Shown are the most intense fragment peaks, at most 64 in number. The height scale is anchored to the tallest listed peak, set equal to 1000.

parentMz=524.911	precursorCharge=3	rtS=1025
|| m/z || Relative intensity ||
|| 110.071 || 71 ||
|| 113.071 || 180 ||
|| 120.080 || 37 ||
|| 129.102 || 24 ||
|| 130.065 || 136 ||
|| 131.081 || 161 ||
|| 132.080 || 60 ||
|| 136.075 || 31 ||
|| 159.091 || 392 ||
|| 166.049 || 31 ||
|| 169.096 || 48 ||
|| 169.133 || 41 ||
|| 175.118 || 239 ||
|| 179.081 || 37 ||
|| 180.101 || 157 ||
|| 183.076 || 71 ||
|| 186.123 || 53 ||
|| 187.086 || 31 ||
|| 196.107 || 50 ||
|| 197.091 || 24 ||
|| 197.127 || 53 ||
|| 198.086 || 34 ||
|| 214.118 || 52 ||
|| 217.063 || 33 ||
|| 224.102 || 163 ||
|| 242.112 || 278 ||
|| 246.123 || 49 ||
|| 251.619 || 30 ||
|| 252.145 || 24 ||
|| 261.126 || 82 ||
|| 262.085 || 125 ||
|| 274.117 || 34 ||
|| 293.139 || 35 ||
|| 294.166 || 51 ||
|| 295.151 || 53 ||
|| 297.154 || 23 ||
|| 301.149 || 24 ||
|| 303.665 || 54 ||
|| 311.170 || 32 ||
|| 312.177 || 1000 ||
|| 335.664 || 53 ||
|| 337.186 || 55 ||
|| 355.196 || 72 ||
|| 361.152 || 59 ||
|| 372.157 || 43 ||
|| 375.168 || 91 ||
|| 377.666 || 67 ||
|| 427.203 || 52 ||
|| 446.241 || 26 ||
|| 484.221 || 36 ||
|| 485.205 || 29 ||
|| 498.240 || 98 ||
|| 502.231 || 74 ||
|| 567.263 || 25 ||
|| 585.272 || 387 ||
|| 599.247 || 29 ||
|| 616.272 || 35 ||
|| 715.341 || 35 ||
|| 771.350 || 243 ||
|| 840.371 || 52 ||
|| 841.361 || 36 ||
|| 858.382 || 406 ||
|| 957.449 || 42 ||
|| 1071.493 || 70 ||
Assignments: y(1) at 175.118; y(2) at 312.177; y(3) at 427.203; y(4) at 498.240; y(5) at 585.272; y(5)++ at 293.139; y(6) at 771.350; y(7) at 858.382; y(8) at 957.449; y(9) at 1071.493; b(2) at 242.112; b(3) at 355.196; b(4) at 502.231; b(5) at 616.272; b(6) at 715.341; y(2)-H2O at 294.166; y(2)-NH3 at 295.151; y(5)-H2O at 567.263; y(6)-NH3++ at 377.666; y(7)-H2O at 840.371; y(7)-NH3 at 841.361; b(2)-H2O at 224.102; b(3)-H2O at 337.186; b(4)-H2O at 484.221; b(4)-NH3 at 485.205; b(5)-NH3 at 599.247; a(2) at 214.118; int(SW-CO) at 246.123; int(IM(ox)) at 261.126; int(M(ox)N) at 262.085; int(SW) at 274.117; int(NVS) at 301.149; int(M(ox)NV) at 361.152; int(IM(ox)N) at 375.168; imm(H) at 110.071; imm(W) at 159.091
Ranking:
1) (ac)-AQIM(ox)NVSWSADHR: 0.85
2) another sequence or form: 0.15
Modified residues: acetylation on the N-terminus and oxidation on M4
Share of listed intensity explained: 75%
Bonds covered: 11 of 12
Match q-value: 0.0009
Protein match: Lipoamide acyltransferase component of branched-chain alpha-keto acid dehydrogenase complex, mitochondrial (Dbt, P53395)
Species: Mus musculus
Residues whose order the peaks leave open: A1-Q2

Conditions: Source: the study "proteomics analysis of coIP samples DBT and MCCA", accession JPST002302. organism=Mus musculus. Recorded for this sample: genotype: wild type; treatment: anti-DBT antibody pull-down. The digest was prepared with trypsin. Tandem mass spectra were obtained on Q Exactive by means of HCD fragmentation.